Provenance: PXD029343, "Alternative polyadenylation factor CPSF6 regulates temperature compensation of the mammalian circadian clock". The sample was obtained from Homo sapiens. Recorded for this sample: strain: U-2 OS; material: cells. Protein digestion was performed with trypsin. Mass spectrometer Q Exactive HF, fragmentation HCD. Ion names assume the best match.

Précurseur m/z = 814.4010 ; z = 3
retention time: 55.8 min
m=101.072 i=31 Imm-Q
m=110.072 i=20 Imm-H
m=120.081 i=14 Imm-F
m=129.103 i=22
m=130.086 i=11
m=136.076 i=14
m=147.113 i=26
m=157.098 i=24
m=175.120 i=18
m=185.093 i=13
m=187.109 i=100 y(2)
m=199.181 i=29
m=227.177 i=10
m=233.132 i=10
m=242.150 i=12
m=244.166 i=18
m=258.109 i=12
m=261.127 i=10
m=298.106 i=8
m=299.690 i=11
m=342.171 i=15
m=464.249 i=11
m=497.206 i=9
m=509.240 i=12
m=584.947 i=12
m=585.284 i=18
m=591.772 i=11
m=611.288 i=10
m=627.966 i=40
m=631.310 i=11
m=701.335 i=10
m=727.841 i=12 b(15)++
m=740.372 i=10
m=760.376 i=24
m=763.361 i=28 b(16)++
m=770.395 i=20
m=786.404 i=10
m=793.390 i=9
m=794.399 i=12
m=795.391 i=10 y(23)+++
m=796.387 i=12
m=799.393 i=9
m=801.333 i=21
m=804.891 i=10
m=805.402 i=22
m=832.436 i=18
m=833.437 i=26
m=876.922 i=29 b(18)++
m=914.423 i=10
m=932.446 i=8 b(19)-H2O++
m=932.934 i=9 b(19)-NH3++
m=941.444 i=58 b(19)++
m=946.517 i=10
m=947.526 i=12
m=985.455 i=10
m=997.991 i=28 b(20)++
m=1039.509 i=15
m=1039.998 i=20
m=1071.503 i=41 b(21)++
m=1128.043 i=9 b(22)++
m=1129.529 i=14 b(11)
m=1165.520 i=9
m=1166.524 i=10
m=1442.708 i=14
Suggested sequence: GRPAPGFHHGDGPGNAVQEIM[Oxidation]IPA
Estimated probability: 90%
Theoretical neutral mass: 2440.1706 Da | Precursor mass error: +4.3 ppm | Matched intensity: 36% | Protein: Far upstream element-binding protein 1 (FUBP1, Q96AE4) | Location: 171-194 | Protein's organism: Homo sapiens | Cleavage: one end was not made by the enzyme | Order taken from the database: R2-D11, G12-N15, V17-Q18, P23-A24